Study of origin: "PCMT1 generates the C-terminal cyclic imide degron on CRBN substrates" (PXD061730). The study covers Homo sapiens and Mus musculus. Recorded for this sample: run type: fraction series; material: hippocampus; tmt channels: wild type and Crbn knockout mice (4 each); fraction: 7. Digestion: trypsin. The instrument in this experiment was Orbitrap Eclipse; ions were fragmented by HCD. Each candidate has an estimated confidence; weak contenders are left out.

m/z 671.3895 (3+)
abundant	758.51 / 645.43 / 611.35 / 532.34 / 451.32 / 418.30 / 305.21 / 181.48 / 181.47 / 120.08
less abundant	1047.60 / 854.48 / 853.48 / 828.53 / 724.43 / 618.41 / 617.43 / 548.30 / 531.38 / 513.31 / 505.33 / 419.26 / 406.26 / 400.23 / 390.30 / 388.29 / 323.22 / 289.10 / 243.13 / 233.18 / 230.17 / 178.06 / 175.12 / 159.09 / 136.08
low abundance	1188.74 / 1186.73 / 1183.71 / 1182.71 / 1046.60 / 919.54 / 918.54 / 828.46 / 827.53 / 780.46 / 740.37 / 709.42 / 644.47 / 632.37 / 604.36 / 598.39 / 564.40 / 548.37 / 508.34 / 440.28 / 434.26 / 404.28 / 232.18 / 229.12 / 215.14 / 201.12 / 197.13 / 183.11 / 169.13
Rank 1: [TMTpro]-INLLC[Carbamidomethyl]QIEIC[Carbamidomethyl]K[TMTpro]
P(correct): 0.99
Calculated mass: 2011.1455 Da
Precursor error: +0.6 ppm
Intensity explained: 43%
Organism: Mus musculus
Order not fixed by the main ion series: none
Fragment assignments:
451.32 y1+
611.35 y2+
724.43 y3+
853.48 y4+
418.30 b1+
532.34 b2+
645.43 b3+
758.51 b4+
918.54 b5+
1046.60 b6+
390.30 a1+
617.43 a3+
305.21 whole tag
854.48 y4+ M+1